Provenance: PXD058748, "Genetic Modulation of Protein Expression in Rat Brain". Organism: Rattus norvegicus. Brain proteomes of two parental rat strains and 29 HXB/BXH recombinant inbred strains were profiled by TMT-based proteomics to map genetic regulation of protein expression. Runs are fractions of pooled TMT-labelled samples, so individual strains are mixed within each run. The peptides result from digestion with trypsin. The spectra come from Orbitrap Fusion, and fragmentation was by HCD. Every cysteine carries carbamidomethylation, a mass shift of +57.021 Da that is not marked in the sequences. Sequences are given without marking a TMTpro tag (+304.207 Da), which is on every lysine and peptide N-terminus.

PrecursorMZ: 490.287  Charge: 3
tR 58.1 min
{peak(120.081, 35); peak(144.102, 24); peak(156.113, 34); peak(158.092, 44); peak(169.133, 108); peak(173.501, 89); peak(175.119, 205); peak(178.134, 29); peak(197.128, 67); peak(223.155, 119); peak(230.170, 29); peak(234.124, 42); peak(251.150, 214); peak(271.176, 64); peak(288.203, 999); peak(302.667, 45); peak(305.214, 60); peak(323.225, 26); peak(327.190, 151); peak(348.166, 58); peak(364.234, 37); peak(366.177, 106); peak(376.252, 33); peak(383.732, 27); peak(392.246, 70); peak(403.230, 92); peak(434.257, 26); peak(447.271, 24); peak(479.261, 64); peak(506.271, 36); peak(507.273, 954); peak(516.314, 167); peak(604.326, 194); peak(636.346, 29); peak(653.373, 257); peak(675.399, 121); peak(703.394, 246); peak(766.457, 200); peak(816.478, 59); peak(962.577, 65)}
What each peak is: 175.119 [y1 +R], 288.203 [y2 +L], 403.230 [y3 +D], 516.314 [y4 +I], 653.373 [y5 +H], 327.190 [y5²⁺], 766.457 [y6 +L], 383.732 [y6²⁺], 962.577 [y8 +PV], 392.246 [b1 +S], 507.273 [b2 +D], 604.326 [b3 +P], 703.394 [b4 +V], 816.478 [b5 +L], 158.092 [y1-NH3], 271.176 [y2-NH3], 636.346 [y5-NH3], 675.399 [a4], 169.133 [PV-CO internal], 197.128 [PV internal], 223.155 [LH-CO internal], 251.150 [LH internal], 364.234 [LHI internal], 366.177 [HID internal], 447.271 [PVLH internal], 479.261 [LHID internal], 305.214 [whole tag]
ID: SDPVLHIDLR
P(correct): 0.99
Modified residues: only the fixed ones | Chemical formula: C59[13C]7H110N16[15N]2O19 | Theoretical neutral mass: 1467.8370 Da | Cleavages seen: 9 of 9 | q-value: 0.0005 | Observed mass: 1467.839 Da | Residues the ladder does not order: none